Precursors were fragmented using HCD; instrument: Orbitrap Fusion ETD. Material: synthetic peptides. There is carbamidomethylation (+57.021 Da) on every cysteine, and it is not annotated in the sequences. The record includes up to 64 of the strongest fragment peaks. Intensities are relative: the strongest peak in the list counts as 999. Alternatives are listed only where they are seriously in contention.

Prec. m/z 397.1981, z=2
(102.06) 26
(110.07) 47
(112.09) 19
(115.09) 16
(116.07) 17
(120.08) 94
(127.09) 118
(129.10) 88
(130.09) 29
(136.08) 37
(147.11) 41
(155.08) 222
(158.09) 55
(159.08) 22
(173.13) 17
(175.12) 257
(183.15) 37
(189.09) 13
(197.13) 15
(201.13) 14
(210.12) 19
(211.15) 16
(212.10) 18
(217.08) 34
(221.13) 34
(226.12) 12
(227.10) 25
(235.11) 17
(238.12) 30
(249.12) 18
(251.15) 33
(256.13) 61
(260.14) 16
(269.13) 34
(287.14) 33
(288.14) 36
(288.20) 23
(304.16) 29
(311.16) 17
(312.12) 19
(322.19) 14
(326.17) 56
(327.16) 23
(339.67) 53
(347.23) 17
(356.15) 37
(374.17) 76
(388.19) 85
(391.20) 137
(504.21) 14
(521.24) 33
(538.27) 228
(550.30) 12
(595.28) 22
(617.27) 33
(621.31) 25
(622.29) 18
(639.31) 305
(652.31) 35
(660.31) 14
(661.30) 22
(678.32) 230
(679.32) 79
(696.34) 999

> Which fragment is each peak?
y1 at 175.12, y2 at 304.16, y3 at 391.20, y4 at 538.27, y5 at 639.31, y6 at 696.34, b2 at 155.08, b3 at 256.13, y1-NH3 at 158.09, y2-NH3 at 287.14, y3-NH3 at 374.17, y4-NH3 at 521.24, y5-H2O at 621.31, y5-NH3 at 622.29, y5-H2O(2+) at 311.16, y6-H2O at 678.32, y6-H2O(2+) at 339.67, b3-H2O at 238.12, a2 at 127.09, prec-H2O(2+) at 388.19, internal GT at 159.08, internal SE-CO at 189.09, internal SE at 217.08, internal TF-CO at 221.13, internal FS at 235.11, internal TF at 249.12, immonium E at 102.06, immonium R-NH3 at 112.09, immonium F at 120.08, y6-H2O+i at 679.32

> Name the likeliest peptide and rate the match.
PGTFSER
Certainty: confident, 99%